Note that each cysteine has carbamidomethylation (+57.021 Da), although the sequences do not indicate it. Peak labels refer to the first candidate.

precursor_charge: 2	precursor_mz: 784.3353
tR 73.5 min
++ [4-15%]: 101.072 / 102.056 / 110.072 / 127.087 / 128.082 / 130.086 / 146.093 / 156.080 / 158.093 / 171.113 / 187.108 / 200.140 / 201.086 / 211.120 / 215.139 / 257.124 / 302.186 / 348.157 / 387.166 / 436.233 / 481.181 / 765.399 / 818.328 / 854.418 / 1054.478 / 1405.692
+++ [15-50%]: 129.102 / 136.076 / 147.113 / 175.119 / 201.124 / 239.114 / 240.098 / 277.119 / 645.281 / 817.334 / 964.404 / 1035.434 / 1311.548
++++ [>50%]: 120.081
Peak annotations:
y1+ 175.12
y4+ 645.28
y6+ 817.33
y7+ 964.40
y8+ 1035.43
y10+ 1311.55
b2+ 257.12
y1-NH3+ 158.09
b2-H2O+ 239.11
b2-NH3+ 240.10
b3-NH3+ 387.17
a1+ 101.07
int. EA 201.09
int. FE 277.12
int. FEA 348.16
imm E 102.06
imm F 120.08
imm Y 136.08
Rank 1: QQFEAFGDFCYR - firm
PTMs: only the fixed ones
Chemical formula: C71H94N18O21S
Monoisotopic mass: 1566.6562 Da
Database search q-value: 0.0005
Protein's organism: Phaeodactylum tricornutum
Order not fixed by the main ion series: F3-E4, G7-D8, F9-Y11

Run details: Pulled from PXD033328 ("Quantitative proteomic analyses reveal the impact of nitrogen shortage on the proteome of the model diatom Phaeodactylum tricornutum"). This sample is of Phaeodactylum tricornutum origin. Conditions of this sample: strain: Pt1 CCMP2561; material: cells; time: 7 days. Cleaved with trypsin. Mass spectrometer Q Exactive HF, fragmentation HCD.